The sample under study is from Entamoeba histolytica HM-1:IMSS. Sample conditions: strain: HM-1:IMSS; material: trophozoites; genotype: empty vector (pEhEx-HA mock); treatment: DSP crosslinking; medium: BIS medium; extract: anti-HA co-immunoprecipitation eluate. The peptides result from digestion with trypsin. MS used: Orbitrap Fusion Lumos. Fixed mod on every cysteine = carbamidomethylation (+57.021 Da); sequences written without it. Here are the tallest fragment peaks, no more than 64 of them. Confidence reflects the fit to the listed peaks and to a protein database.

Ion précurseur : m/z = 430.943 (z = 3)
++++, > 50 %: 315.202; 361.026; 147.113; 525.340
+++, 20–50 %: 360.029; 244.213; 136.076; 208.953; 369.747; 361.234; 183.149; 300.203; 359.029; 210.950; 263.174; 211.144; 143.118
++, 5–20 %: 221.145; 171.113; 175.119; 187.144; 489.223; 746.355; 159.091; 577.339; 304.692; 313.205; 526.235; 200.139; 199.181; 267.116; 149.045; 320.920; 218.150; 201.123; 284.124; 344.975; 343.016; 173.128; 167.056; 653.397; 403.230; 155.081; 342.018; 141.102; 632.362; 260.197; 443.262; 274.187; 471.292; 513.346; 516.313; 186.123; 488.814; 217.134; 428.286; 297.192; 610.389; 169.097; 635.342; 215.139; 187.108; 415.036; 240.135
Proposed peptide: KEGKPLLPLPAK (prob. 99%)
PTMs: none
Molecular formula: C61H107N15O15
Calculated mass: 1289.8071 Da
Bonds covered: 7 of 11
Observed mass: 1289.807 Da
Order not shown by the fragments: K1-K4, P5-L6
Peak assignments: 147.113 (y1), 218.150 (y2), 315.202 (y3), 428.286 (y4), 525.340 (y5), 263.174 (y5 2+), 443.262 (b4), 653.397 (b6), 488.814 (b9 2+), 200.139 (y2-H2O), 201.123 (y2-NH3), 297.192 (y3-H2O), 240.135 (b2-H2O)